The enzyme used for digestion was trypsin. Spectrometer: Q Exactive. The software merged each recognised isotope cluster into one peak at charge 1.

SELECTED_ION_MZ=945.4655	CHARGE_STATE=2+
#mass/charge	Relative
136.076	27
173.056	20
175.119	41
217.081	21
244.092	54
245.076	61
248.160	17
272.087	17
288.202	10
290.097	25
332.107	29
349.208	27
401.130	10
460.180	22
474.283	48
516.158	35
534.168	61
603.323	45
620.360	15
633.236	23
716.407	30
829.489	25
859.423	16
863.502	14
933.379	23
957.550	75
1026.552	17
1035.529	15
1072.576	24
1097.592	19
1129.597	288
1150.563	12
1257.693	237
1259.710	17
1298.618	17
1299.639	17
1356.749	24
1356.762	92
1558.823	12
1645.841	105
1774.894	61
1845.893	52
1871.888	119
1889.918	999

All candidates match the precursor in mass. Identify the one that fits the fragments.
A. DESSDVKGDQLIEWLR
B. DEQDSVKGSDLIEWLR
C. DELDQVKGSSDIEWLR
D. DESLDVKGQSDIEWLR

Option A: DESSDVKGDQLIEWLR. Ion types: b and y; matched: 19 for A, 9 for B, 8 for C and 10 for D.

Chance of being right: 99%
Peak assignments: 1889.92: precursor; 1129.60: y9; 1257.69: y10; 1645.84: y14; 1356.76: y11; 957.55: y7; 1774.89: y15; 245.08: b2; 534.17: b5; 244.09: internal-DQ; 474.28: y3; 603.32: y4; 175.12: y1; 516.16: b5-H2O; 716.41: y5; 332.11: b3; 290.10: internal-SSD; 829.49: y6; 1072.58: y8; 633.24: b6; 933.38: b9; 217.08: a2; 173.06: internal-GD; 272.09: internal-SSD-H2O; 1558.82: y13; 288.20: y2; 401.13: b4-H2O